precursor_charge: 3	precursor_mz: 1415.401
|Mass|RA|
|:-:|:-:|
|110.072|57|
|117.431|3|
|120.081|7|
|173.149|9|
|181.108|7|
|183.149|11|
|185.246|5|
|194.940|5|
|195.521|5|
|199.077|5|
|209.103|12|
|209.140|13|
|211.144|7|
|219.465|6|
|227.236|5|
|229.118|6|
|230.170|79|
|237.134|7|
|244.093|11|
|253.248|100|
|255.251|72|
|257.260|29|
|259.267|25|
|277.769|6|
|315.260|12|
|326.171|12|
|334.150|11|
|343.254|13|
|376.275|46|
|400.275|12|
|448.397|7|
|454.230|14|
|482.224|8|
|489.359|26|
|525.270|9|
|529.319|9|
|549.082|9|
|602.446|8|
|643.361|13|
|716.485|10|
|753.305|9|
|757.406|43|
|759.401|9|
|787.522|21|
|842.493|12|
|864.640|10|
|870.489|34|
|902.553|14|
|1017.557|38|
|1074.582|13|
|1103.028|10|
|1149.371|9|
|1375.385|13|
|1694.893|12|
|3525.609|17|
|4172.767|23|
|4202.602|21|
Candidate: (tmt)-LGENNLFGSSPIDQAHVDQWIDFSSLEIDANLLK(tmt)
Estimated probability: 90%
Other contenders: none close
Formula: C185[13C]8H297N45[15N]2O60; Calculated monoisotopic mass: 4243.1843 Da; Backbone bonds with an ion: 14 of 33; From protein: Elongation factor 1-gamma (KIW84_015908, A0A9D5BRZ7); Species: Pisum sativum; Neutral mass: 4243.181 Da; Order not fixed by the main ion series: S9-I28
Peak identities: immonium H = 110.07 | immonium F = 120.08 | tag ion = 230.17 | a1+ = 315.26 | int PID = 326.17 | b1+ = 343.25 | y1+ = 376.28 | b2+ = 400.28 | int PIDQ = 454.23 | y2+ = 489.36 | int PIDQA = 525.27 | b3+ = 529.32 | y3+ = 602.45 | b4+ = 643.36 | y4+ = 716.49 | b5+ = 757.41 | y5+ = 787.52 | a6+ = 842.49 | b6+ = 870.49 | y6+ = 902.55 | b7+ = 1017.56 | b8+ = 1074.58

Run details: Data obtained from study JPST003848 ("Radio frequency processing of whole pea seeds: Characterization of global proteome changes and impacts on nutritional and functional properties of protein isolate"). The sample under study is from Lathyrus oleraceus subsp. oleraceus. The proteins underwent trypsin digestion. Tandem mass spectra were obtained on Q Exactive.